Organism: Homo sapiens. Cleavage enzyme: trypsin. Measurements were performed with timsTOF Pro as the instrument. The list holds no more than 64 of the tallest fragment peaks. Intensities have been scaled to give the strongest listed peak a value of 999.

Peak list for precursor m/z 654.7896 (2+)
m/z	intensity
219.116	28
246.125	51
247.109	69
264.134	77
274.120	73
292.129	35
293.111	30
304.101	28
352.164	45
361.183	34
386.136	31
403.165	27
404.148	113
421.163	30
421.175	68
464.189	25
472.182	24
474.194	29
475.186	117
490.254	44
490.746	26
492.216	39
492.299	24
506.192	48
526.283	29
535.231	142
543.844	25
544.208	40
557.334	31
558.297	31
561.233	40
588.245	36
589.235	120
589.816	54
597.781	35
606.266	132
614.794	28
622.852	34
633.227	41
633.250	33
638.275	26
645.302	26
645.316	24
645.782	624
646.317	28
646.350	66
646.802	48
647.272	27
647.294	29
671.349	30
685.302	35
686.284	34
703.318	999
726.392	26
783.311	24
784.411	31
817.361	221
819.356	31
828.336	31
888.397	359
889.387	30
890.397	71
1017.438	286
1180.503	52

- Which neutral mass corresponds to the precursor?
  1307.565 Da = 2 × (m/z − 1.00728).

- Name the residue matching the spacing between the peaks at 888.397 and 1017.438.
  That is a gap of 129.041, so it matches glutamate (E) (residue mass 129.043).

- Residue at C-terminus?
  R = arginine.

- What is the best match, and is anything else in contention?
    QYEANPAC[Propionamide]EGR | 99%

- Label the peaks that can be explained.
  a2 264.134
b2-H2O 274.120
b2 292.129
int. YE 293.111
y6++ 352.164
y3 361.183
b3-H2O 403.165
b3-NH3 404.148
b3 421.175
int. PAC[Propionamide]E 472.182
b4-H2O 474.194
b4-NH3 475.186
b4 492.216
y4 535.231
b5-H2O 588.245
y5 606.266
parent-H2O++ 645.782
b6-H2O 685.302
b6-NH3 686.284
y7 817.361
y8 888.397
y9 1017.438
y10 1180.503

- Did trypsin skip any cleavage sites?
  The peptide contains none.

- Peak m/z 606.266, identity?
  m/z 606.266 corresponds to y5, i.e. the last 5 residues (ACEGR), charge 1+.

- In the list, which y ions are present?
  y3, y4, y5, y6, y7, y8, y9 and y10.

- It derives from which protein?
  Ras-specific guanine nucleotide-releasing factor 2 (RASGRF2, O14827), residues 365 to 375.